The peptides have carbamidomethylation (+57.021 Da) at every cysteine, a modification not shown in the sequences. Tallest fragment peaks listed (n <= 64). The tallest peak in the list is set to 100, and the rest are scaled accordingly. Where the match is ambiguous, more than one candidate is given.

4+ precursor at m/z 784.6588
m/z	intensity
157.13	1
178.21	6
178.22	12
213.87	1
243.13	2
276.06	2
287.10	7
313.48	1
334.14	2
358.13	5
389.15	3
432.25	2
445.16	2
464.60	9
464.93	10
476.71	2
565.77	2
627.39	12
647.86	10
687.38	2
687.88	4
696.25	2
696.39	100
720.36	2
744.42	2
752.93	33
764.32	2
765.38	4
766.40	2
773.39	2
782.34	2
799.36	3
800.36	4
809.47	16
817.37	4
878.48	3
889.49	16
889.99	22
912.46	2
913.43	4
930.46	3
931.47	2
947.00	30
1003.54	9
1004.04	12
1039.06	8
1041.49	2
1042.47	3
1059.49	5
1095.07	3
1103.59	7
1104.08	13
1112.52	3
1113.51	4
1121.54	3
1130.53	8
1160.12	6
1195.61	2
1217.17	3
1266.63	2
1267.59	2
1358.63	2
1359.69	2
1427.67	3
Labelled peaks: 627.39 -> y4; 647.86 -> y10²⁺; 432.25 -> y10³⁺; 696.39 -> y11²⁺ +P; 464.60 -> y11³⁺; 752.93 -> y12²⁺ +L; 809.47 -> y13²⁺ +I; 889.49 -> y14²⁺ +C; 947.00 -> y15²⁺ +D; 1003.54 -> y16²⁺ +L; 1039.06 -> y17²⁺ +A; 1103.59 -> y18²⁺ +E; 1160.12 -> y19²⁺ +L; 287.10 -> b3 +DGN; 358.13 -> b4 +A; 445.16 -> b5 +S; 817.37 -> b9; 930.46 -> b10 +L; 1059.49 -> b11 +E; 1130.53 -> b12 +A; 1358.63 -> b14 +LD; 687.38 -> y11-H2O²⁺; 687.88 -> y11-NH3²⁺; 744.42 -> y12-NH3²⁺; 1095.07 -> y18-NH3²⁺; 799.36 -> b9-H2O; 913.43 -> b10-NH3; 1041.49 -> b11-H2O; 1042.47 -> b11-NH3; 1112.52 -> b12-H2O; 1113.51 -> b12-NH3; 243.13 -> LE internal; 389.15 -> LDC internal; 464.93 -> y11³⁺+i; 889.99 -> y14²⁺+i; 1004.04 -> y16²⁺+i; 1104.08 -> y18²⁺+i
Top hit: DGNASGTTLLEALDCILPPTRPTDK[+114.0429]PLR (confidence 99%)
Modified residues: a diglycine remnant of ubiquitin on K25
Molecular formula: C133H223N39O46S
Theoretical neutral mass: 3134.6030 Da
Precursor mass error: +1.0 ppm
Intensity explained: 84%
Cleavages seen: 14 of 27
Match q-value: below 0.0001
Neutral mass: 3134.606 Da
Residues whose order the peaks leave open: D1-N3, G6-L9, P19-D24, K25-R28

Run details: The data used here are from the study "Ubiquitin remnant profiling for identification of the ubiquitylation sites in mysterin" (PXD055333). Sample species: Homo sapiens. Conditions of this sample: strain: HEK293T; material: cells; genotype: mysterin RZ finger mutant (H4509A) overexpression; extract: K-ε-GG ubiquitin remnant peptide enrichment. Proteolysis: trypsin. Acquisition: HCD on Orbitrap Fusion Lumos.